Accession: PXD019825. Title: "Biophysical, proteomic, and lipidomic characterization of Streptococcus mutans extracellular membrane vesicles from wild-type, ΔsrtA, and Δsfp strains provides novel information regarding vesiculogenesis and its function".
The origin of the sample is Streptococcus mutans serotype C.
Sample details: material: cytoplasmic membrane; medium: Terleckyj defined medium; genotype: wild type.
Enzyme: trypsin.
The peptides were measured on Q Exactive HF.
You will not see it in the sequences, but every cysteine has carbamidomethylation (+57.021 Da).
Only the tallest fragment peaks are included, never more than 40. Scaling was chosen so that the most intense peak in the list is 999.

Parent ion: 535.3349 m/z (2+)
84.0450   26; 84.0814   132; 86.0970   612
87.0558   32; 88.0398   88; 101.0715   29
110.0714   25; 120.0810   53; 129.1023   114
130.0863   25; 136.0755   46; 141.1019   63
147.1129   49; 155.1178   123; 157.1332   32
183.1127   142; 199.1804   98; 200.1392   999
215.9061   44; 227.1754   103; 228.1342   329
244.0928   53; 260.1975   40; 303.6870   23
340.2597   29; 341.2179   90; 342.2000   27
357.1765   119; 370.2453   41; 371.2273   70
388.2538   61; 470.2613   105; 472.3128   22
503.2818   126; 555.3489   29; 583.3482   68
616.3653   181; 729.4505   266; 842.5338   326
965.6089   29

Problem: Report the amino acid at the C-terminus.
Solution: Residue: lysine (K).

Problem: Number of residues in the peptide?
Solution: Its length is 9 residues.

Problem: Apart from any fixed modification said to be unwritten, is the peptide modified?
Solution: Negative.

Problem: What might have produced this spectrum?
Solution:
1. NIILLDQLK (0.99)

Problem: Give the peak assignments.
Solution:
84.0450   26 imm. Q-17; 84.0814   132 imm. K-17; 86.0970   612 imm. L/I
87.0558   32 a1; 88.0398   88 imm. D; 101.0715   29 imm. Q
110.0714   25 n/a; 120.0810   53 n/a; 129.1023   114 y1-18
130.0863   25 y1-17; 136.0755   46 n/a; 141.1019   63 n/a
147.1129   49 y1; 155.1178   123 n/a; 157.1332   32 n/a
183.1127   142 n/a; 199.1804   98 internal-II-28; 200.1392   999 a2
215.9061   44 n/a; 227.1754   103 internal-II; 228.1342   329 b2
244.0928   53 internal-DQ; 260.1975   40 y2; 303.6870   23 n/a
340.2597   29 internal-IIL; 341.2179   90 b3; 342.2000   27 internal-LLD
357.1765   119 internal-LDQ; 370.2453   41 y3-18; 371.2273   70 y3-17
388.2538   61 y3; 470.2613   105 internal-LLDQ; 472.3128   22 n/a
503.2818   126 y4; 555.3489   29 n/a; 583.3482   68 n/a
616.3653   181 y5; 729.4505   266 y6; 842.5338   326 y7
965.6089   29 n/a